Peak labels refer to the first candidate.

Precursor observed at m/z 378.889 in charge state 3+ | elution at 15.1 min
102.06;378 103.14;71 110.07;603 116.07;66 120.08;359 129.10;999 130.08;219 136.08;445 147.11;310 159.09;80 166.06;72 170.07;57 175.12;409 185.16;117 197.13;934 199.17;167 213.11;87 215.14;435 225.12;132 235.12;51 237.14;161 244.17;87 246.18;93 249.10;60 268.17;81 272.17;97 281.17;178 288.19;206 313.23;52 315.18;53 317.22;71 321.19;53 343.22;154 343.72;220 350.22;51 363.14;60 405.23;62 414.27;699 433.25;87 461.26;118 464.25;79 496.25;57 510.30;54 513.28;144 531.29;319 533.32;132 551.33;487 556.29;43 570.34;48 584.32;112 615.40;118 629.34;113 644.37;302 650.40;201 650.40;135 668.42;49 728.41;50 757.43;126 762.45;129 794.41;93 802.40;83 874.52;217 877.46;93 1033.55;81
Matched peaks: 147.11 -> y1 +K | 246.18 -> y2 +V | 317.22 -> y3 +A | 414.27 -> y4 +P | 551.33 -> y5 +H | 650.40 -> y6 +V | 584.32 -> b5 | 874.52 -> y8-18 | 225.12 -> b2-18 | 102.06 -> a1 | 215.14 -> a2 | 268.17 -> PAV internal | 350.22 -> IVH internal | 405.23 -> VHPA internal | 110.07 -> imm. H
Best hit: ELEIVHPAVK
Reliability: 0.99
Modifications: none
Elemental formula: C52H87N13O15
Monoisotopic mass: 1133.6445 Da
Intensity explained: 33%
Cleavages seen: 6 of 9
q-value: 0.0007
Order not shown by the fragments: E1-I4

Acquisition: The proteins had been digested by trypsin.